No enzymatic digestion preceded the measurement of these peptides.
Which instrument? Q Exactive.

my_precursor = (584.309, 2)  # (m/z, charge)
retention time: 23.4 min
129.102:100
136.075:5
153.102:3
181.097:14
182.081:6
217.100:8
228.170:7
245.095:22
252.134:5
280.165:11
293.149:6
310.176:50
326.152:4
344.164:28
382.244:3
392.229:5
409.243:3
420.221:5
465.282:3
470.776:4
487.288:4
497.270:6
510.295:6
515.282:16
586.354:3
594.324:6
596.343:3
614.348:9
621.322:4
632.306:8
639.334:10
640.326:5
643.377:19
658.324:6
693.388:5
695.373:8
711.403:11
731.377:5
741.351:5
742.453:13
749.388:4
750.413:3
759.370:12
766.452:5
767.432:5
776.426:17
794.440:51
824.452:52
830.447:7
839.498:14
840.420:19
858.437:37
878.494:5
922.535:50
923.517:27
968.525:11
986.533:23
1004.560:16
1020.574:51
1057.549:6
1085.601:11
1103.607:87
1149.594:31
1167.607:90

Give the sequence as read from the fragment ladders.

Since the precursor at m/z 584.309 has charge 2+, its neutral mass is 1166.603 Da.

y series, reading in from the C-terminus, initial value water plus a proton (19.018):
y1 182.081: +163.063 = Y
y2 310.176: +128.095 = K
y3 409.243: +99.067 = V
y4 510.295: +101.052 = T
y5 639.334: +129.039 = E
y6 767.432: +128.098 = K
y7 824.452: +57.020 = G
y8 923.517: +99.065 = V
y9 1020.574: +97.057 = P
From the final y ion to the full peptide (MH+): 147.04 = M(+15.99)

b ions: N-terminus first, starting mass one proton (1.007):
b2 245.095: +244.088 = perhaps D + E, or M(+15.99) + P (order unknown)
b3 344.164: +99.069 = V
b 658.324: +314.160 = perhaps K + W (order unknown)
b 759.370: +101.046 = T
b 858.437: +99.067 = V
b 986.533: +128.096 = K
(MH+ - H2O) less the final b ion: 163.07 = Y

It matches M[Oxidation]PVGKETVKY, which is 1166.601 Da by calculation.

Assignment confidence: 0.99
Fragment matches: {"1167.61": "p", "824.45": "y7", "1020.57": "y9", "794.44": "b8-CH4SO", "310.18": "y2", "922.54": "b9-CH4SO", "858.44": "b8", "344.16": "b3", "923.52": "y8", "986.53": "b9", "245.10": "b2", "840.42": "b8-H2O", "181.10": "b2-CH4SO", "759.37": "b7", "968.53": "b9-H2O", "280.17": "b3-CH4SO", "639.33": "y5", "217.10": "a2", "695.37": "b7-CH4SO", "830.45": "a8", "293.15": "y2-NH3", "182.08": "y1", "594.32": "b6-CH4SO", "510.30": "y4", "658.32": "b6", "136.08": "imm. Y", "731.38": "a7", "767.43": "y6", "621.32": "y5-H2O", "326.15": "b3-H2O", "409.24": "y3", "382.24": "int. PVGK", "465.28": "b5-CH4SO"}